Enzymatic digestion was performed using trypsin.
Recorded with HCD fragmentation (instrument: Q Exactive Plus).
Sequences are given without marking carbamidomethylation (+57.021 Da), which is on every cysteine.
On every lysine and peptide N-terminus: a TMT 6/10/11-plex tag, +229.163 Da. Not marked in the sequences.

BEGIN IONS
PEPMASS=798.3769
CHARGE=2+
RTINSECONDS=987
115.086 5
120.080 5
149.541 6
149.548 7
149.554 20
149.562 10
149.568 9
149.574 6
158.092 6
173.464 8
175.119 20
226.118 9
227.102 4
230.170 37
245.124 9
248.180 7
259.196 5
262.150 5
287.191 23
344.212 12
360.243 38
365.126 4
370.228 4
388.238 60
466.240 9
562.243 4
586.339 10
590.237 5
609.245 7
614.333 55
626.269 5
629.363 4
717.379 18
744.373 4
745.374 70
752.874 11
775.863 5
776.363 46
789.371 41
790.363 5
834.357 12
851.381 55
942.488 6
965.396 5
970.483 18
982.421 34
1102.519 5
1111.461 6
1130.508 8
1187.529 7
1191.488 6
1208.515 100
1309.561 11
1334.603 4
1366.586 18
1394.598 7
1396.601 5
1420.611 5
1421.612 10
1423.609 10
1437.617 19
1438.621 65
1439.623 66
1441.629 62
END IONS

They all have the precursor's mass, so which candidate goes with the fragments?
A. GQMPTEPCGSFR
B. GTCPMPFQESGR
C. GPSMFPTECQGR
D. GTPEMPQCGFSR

Choose D, GTPEMPQCGFSR. b and y ions that find a matching peak: 9 for A, 7 for B, 4 for C and 17 for D.

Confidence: high
Assignments: y1 175.119; y2 262.150; y4 466.240; y5 626.269; y7 851.381; y8 982.421; y9 1111.461; y10 1208.515; y11 1309.561; b1 287.191; b2 388.238; b4 614.333; b5 745.374; b7 970.483; b8 1130.508; b9 1187.529; b10 1334.603; y1-NH3 158.092; y2-NH3 245.124; y5-NH3 609.245; y7-NH3 834.357; y8-NH3 965.396; y10-NH3 1191.488; b2-H2O 370.228; a1 259.196; a2 360.243; a4 586.339; a5 717.379; a7 942.488; a8 1102.519; parent-H2O²⁺ 789.371; PQ internal 226.118; PE internal 227.102; CGF internal 365.126; PQCGF internal 590.237; imm F 120.080; whole tag 230.170